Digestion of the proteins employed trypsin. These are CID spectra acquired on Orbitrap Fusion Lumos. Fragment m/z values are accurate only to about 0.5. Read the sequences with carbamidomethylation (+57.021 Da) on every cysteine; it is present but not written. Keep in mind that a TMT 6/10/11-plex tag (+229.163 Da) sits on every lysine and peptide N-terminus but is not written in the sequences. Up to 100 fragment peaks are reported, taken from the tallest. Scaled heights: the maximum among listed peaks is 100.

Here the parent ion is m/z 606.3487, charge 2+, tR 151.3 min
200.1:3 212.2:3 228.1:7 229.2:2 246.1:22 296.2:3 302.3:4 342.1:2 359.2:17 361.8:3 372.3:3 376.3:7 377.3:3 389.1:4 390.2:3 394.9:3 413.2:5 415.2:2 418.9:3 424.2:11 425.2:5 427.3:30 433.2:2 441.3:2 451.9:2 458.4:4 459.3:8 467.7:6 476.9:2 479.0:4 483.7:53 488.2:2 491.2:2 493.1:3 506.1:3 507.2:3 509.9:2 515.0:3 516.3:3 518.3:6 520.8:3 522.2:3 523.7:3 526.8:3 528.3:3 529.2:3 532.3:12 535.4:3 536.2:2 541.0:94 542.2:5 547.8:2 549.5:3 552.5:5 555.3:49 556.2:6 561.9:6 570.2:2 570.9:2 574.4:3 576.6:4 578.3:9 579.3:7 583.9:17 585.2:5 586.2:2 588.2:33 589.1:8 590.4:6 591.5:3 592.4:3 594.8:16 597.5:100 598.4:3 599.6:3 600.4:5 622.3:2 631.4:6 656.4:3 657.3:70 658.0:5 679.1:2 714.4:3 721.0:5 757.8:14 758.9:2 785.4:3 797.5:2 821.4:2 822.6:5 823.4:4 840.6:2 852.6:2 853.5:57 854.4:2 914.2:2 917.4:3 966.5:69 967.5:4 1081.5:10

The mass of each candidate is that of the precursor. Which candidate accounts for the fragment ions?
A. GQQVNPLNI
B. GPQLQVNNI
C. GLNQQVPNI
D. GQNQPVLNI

Answer: D
Matches among the b and y ions: 7 for A, 4 for B, 3 for C and 10 for D.

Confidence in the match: near certain
Marked peaks: y2 246.1, y3 359.2, y4 458.4, y5 555.3, y7 797.5, b2 415.2, b4 657.3, b6 853.5, b7 966.5, y2-H2O 228.1, y4-NH3 441.3, precursor-H2O^2 597.5, y5 M+1 556.2, b6 M+1 854.4, b7 M+1 967.5